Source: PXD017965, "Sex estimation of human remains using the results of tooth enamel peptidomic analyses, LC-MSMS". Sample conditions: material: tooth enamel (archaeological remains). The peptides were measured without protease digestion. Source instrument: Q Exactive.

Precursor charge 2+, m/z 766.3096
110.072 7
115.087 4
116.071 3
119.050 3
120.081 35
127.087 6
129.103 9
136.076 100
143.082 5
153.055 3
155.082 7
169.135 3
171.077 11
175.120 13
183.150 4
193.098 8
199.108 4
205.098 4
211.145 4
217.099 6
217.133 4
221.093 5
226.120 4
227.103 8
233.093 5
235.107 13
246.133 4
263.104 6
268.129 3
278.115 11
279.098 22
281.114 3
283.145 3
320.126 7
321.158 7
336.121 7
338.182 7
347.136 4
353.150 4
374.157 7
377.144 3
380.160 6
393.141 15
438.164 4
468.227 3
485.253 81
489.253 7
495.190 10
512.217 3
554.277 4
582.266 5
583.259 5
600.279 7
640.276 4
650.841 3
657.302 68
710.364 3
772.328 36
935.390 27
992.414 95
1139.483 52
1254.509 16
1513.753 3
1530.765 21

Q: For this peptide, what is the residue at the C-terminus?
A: R, arginine.

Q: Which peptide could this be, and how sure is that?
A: GGYDFGYDGDFYR
Assignment confidence: 99%

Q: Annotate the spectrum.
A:
ion	m/z
imm(Y)	136.08
y8	992.41
y3	485.25
y5	657.30
y9	1139.48
y6	772.33
imm(F)	120.08
y7	935.39
int. YD	279.10
y10	1254.51
b4	393.14
int. DF-CO	235.11
y1	175.12
b3	278.12
int. GY-CO	193.10
y4	600.28
int. GYD	336.12
y2-NH3	321.16
int. DFG	320.13
y2	338.18
int. DF	263.10
y4-H2O	582.27
int. GY	221.09
int. FG	205.10
y5-NH3	640.28
y3-NH3	468.23

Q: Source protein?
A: Collagen alpha-2(I) chain (COL1A2, P08123), residues 1106 to 1118.

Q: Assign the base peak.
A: The annotation at m/z 136.076 is imm(Y), which stands for the immonium ion of tyrosine.

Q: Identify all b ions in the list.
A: b3 and b4.

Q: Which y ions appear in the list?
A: y1, y2, y3, y4, y5, y6, y7, y8, y9 and y10.